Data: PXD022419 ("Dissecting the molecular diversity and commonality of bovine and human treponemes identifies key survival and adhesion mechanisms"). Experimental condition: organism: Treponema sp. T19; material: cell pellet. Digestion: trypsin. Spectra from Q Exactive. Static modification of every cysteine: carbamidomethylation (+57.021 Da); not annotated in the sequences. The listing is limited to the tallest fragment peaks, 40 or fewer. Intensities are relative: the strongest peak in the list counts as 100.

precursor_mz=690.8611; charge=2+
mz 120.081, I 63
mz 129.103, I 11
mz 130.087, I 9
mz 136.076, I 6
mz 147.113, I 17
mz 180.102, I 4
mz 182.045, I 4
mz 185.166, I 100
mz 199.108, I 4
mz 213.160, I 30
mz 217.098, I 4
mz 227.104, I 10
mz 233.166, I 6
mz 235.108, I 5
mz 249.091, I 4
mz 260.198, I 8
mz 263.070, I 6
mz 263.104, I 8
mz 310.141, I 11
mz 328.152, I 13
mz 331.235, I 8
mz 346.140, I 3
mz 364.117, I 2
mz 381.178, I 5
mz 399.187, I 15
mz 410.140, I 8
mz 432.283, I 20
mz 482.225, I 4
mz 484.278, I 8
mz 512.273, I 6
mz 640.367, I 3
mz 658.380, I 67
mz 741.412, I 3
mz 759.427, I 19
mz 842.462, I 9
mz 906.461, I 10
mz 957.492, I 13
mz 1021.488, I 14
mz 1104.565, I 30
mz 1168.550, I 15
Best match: VIFDM(ox)TPETALK
Probability correct: 0.99
Theoretical neutral mass: 1379.7007 Da
Precursor mass error: +5.1 ppm
Bond coverage: 9 of 11
Residues the ladder does not order: V1-I2, P7-E8
Ions assigned: 120.081 Imm-F, 129.103 y1-H2O, 130.087 y1-NH3, 147.113 y1, 185.166 a2, 199.108 int(TP), 213.160 b2, 227.104 int(PE), 235.108 int(FD-CO), 249.091 int(M(ox)T), 260.198 y2, 263.070 int(DM(ox)), 263.104 int(FD), 310.141 int(TPE-H2O), 328.152 int(TPE), 331.235 y3, 364.117 int(DM(ox)T), 399.187 int(PETA), 410.140 int(FDM(ox)), 432.283 y4, 512.273 int(PETAL), 640.367 y6-H2O, 658.380 y6, 741.412 y7-H2O, 759.427 y7, 842.462 y8-CH4SO, 906.461 y8, 957.492 y9-CH4SO, 1021.488 y9, 1104.565 y10-CH4SO, 1168.550 y10